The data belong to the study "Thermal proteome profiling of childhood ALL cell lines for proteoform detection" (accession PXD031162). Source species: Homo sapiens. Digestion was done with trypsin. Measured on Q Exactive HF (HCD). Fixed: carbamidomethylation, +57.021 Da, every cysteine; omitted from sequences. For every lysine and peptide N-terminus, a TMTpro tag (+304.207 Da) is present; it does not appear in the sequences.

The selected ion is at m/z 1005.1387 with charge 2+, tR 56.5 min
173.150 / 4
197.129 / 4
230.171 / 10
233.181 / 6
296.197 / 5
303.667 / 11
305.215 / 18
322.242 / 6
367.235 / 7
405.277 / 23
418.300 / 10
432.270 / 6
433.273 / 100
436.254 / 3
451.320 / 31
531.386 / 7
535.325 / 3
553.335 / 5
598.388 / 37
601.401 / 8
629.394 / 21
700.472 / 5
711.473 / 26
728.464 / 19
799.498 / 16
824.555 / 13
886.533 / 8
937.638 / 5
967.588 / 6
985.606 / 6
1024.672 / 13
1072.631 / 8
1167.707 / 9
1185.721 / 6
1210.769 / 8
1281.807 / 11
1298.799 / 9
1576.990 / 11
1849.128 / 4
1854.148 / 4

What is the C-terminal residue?
Lysine, symbol K.

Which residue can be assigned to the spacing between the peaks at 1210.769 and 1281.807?
Here the gap is 71.038, a match for alanine (A) with its residue mass of 71.037.

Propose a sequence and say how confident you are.
QPVVASVSLLIFK
Certainty: 0.99
Also possible: n/a

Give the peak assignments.
y(1) (451.320); y(2) (598.388); y(3) (711.473); y(4) (824.555); y(5) (937.638); y(6) (1024.672); y(8) (1210.769); y(9) (1281.807); y(12) (1576.990); b(1) (433.273); b(3) (629.394); b(4) (728.464); b(5) (799.498); b(6) (886.533); b(7) (985.606); b(8) (1072.631); b(9) (1185.721); b(10) (1298.799); b(7)-H2O (967.588); b(9)-H2O (1167.707); a(1) (405.277); a(3) (601.401); a(4) (700.472); int. PV (197.129); int. PVV (296.197); int. PVVA (367.235); int. PVVASV (553.335); cleaved tag (305.215)

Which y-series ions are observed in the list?
y1, y2, y3, y4, y5, y6, y8, y9 and y12.

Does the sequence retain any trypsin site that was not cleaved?
Missed cleavages: none.

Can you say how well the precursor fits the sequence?
The error is +2.3 ppm, given a calculated m/z of 1005.1364.

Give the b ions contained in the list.
b1, b3, b4, b5, b6, b7, b8, b9 and b10.